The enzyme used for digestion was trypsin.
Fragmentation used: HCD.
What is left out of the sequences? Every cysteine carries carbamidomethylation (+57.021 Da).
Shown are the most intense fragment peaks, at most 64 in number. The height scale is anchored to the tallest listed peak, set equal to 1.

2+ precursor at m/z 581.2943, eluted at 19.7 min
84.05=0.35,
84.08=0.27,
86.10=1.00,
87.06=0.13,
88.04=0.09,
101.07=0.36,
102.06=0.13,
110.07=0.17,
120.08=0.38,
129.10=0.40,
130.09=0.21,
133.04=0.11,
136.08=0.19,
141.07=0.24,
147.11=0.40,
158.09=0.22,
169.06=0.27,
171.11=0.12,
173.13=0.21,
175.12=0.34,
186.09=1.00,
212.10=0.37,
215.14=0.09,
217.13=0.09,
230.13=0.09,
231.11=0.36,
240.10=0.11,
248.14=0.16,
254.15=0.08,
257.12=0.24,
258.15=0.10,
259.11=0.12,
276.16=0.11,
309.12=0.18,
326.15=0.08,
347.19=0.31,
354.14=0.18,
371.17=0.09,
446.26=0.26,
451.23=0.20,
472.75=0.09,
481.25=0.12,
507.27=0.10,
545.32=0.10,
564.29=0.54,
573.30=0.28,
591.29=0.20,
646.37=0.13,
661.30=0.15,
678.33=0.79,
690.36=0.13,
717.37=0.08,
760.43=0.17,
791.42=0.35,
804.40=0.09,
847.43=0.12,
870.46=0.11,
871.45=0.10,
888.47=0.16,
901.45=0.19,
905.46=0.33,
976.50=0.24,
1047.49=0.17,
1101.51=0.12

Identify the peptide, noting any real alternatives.
ANANLNGGFQR (0.99)

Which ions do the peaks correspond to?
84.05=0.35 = immonium Q-17,
84.08=0.27 = ?,
86.10=1.00 = immonium L/I,
87.06=0.13 = immonium N,
88.04=0.09 = ?,
101.07=0.36 = immonium Q,
102.06=0.13 = ?,
110.07=0.17 = ?,
120.08=0.38 = immonium F,
129.10=0.40 = ?,
130.09=0.21 = ?,
133.04=0.11 = ?,
136.08=0.19 = ?,
141.07=0.24 = ?,
147.11=0.40 = ?,
158.09=0.22 = a2,
169.06=0.27 = b2-17,
171.11=0.12 = ?,
173.13=0.21 = ?,
175.12=0.34 = y1,
186.09=1.00 = b2,
212.10=0.37 = ?,
215.14=0.09 = ?,
217.13=0.09 = ?,
230.13=0.09 = ?,
231.11=0.36 = ?,
240.10=0.11 = b3-17,
248.14=0.16 = ?,
254.15=0.08 = ?,
257.12=0.24 = b3,
258.15=0.10 = ?,
259.11=0.12 = ?,
276.16=0.11 = ?,
309.12=0.18 = ?,
326.15=0.08 = ?,
347.19=0.31 = ?,
354.14=0.18 = b4-17,
371.17=0.09 = b4,
446.26=0.26 = ?,
451.23=0.20 = ?,
472.75=0.09 = ?,
481.25=0.12 = ?,
507.27=0.10 = y4,
545.32=0.10 = ?,
564.29=0.54 = y5,
573.30=0.28 = ?,
591.29=0.20 = ?,
646.37=0.13 = ?,
661.30=0.15 = y6-17,
678.33=0.79 = y6,
690.36=0.13 = ?,
717.37=0.08 = ?,
760.43=0.17 = ?,
791.42=0.35 = y7,
804.40=0.09 = ?,
847.43=0.12 = ?,
870.46=0.11 = ?,
871.45=0.10 = ?,
888.47=0.16 = ?,
901.45=0.19 = ?,
905.46=0.33 = y8,
976.50=0.24 = y9,
1047.49=0.17 = ?,
1101.51=0.12 = ?

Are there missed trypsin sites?
No missed sites.

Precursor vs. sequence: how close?
The mass error is +4.6 ppm, as the calculated m/z is 581.2916.